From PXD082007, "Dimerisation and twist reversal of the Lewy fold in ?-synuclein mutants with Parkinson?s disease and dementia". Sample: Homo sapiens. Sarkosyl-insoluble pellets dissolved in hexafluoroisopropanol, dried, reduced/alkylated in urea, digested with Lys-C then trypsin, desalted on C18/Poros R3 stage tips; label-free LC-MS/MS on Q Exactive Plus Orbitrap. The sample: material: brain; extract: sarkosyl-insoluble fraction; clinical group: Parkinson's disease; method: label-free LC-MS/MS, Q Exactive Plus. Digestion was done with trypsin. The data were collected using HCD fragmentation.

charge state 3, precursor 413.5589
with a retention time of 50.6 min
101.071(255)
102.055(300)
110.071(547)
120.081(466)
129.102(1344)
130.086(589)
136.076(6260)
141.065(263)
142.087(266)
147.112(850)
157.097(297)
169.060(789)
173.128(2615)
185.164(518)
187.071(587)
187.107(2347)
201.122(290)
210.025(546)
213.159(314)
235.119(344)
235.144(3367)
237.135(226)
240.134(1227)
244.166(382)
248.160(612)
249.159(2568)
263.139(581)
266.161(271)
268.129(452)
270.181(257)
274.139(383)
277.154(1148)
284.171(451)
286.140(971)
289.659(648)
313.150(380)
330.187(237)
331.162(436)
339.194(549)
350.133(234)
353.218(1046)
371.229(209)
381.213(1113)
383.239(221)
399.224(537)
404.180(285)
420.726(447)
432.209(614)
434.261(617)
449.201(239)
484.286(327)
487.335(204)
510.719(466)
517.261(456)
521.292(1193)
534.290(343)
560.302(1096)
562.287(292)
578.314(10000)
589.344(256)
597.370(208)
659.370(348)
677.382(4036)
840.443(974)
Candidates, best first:
1) KETELLGSFSK: 90%
Mods: none | Theoretical neutral mass: 1237.6554 Da | Error: -0.4 ppm | Intensity explained: 13% | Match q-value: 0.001 | Protein's organism: Homo sapiens | Precursor neutral mass: 1237.655 Da | Residues whose order the peaks leave open: K1-L6, G7-S8, F9-S10
Peak identities:
101.071(255) <unknown>
102.055(300) <imm. E>
110.071(547) <unknown>
120.081(466) <imm. F>
129.102(1344) <y1-H2O>
130.086(589) <y1-NH3>
136.076(6260) <unknown>
141.065(263) <unknown>
142.087(266) <unknown>
147.112(850) <y1>
157.097(297) <unknown>
169.060(789) <unknown>
173.128(2615) <unknown>
185.164(518) <unknown>
187.071(587) <unknown>
187.107(2347) <unknown>
201.122(290) <unknown>
210.025(546) <unknown>
213.159(314) <unknown>
235.119(344) <unknown>
235.144(3367) <unknown>
237.135(226) <unknown>
240.134(1227) <b2-H2O>
244.166(382) <unknown>
248.160(612) <unknown>
249.159(2568) <unknown>
263.139(581) <y5++>
266.161(271) <unknown>
268.129(452) <unknown>
270.181(257) <unknown>
274.139(383) <unknown>
277.154(1148) <unknown>
284.171(451) <unknown>
286.140(971) <unknown>
289.659(648) <unknown>
313.150(380) <unknown>
330.187(237) <unknown>
331.162(436) <unknown>
339.194(549) <unknown>
350.133(234) <unknown>
353.218(1046) <unknown>
371.229(209) <unknown>
381.213(1113) <y3>
383.239(221) <unknown>
399.224(537) <unknown>
404.180(285) <unknown>
420.726(447) <b8-H2O++>
432.209(614) <unknown>
434.261(617) <unknown>
449.201(239) <unknown>
484.286(327) <unknown>
487.335(204) <unknown>
510.719(466) <unknown>
517.261(456) <unknown>
521.292(1193) <unknown>
534.290(343) <unknown>
560.302(1096) <unknown>
562.287(292) <unknown>
578.314(10000) <unknown>
589.344(256) <unknown>
597.370(208) <unknown>
659.370(348) <unknown>
677.382(4036) <unknown>
840.443(974) <b8-H2O>